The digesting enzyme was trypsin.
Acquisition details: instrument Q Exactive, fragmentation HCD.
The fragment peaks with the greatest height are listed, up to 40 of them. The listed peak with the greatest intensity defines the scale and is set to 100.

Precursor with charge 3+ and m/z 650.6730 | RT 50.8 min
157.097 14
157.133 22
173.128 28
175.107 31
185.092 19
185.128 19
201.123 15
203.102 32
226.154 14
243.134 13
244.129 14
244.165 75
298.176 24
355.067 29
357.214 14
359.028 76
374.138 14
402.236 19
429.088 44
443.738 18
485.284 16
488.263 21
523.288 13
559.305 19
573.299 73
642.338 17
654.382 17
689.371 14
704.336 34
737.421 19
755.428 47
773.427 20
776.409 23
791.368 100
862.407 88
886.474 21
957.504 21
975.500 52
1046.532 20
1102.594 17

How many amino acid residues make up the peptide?
The peptide has 20 residues.

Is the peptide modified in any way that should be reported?
No, none.

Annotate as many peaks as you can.
244.165  y2 +PK
402.236  y4 +SA
573.299  y6 +GN
704.336  y7 +M
791.368  y8 +S
862.407  y9 +A
1046.532  y11 +AL
203.102  b2 +TT
488.263  b5 +LTA
559.305  b6 +A
773.427  b8 +LT
975.500  b10 +MA
226.154  y2-H2O
185.092  b2-H2O
298.176  b3-H2O
654.382  b7-H2O
755.428  b8-H2O
886.474  b9-H2O
957.504  b10-H2O
175.107  a2
157.133  internal AL-CO
185.128  internal AL
244.129  internal TAA
357.214  internal LTAA

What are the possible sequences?
TTLTAALTMALASMGNSAPK - 0.99

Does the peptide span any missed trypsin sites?
No.

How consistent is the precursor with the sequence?
Compared with the calculated m/z (650.6727), the error amounts to +0.5 ppm.

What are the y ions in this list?
y2, y4, y6, y7, y8, y9 and y11.